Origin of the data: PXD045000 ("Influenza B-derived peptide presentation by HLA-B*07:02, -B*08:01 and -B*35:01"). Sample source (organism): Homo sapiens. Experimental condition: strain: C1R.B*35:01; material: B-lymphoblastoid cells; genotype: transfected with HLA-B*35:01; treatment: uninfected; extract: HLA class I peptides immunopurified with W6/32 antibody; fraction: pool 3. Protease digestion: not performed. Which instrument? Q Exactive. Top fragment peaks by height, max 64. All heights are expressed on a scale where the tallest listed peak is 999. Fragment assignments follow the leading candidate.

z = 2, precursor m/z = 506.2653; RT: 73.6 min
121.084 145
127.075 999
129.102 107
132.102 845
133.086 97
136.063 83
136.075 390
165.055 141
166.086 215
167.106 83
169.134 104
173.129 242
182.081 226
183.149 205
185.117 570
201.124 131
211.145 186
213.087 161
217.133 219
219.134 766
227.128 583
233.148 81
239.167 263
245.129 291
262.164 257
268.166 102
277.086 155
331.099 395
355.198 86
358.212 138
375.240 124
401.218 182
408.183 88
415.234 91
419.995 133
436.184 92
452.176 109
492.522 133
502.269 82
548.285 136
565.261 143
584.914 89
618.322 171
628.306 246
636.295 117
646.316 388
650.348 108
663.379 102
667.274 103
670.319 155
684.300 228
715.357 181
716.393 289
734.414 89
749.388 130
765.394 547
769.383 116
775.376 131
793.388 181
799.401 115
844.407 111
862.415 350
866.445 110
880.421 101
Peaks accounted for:
* 132.102 = y1
* 219.134 = y2
* 245.129 = b2
* 358.212 = b3
* 415.234 = b4
* 502.269 = b5
* 646.316 = b7
* 793.388 = b8
* 880.421 = b9
* 201.124 = y2-H2O
* 636.295 = y7-H2O
* 749.388 = y8-H2O
* 628.306 = b7-H2O
* 775.376 = b8-H2O
* 862.415 = b9-H2O
* 217.133 = a2
* 618.322 = a7
* 765.394 = a8
* 268.166 = internal-PIG
* 355.198 = internal-PIGS
Possible sequences: {"FPIGSSGFSL": "99%"}
Modifications: none | Formula: C48H70N10O14 | Precursor error: +8.6 ppm | Explained intensity: 37% | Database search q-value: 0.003 | Source protein: Nuclear pore complex protein Nup153 (NUP153, P49790) | Observed mass: 1010.516 Da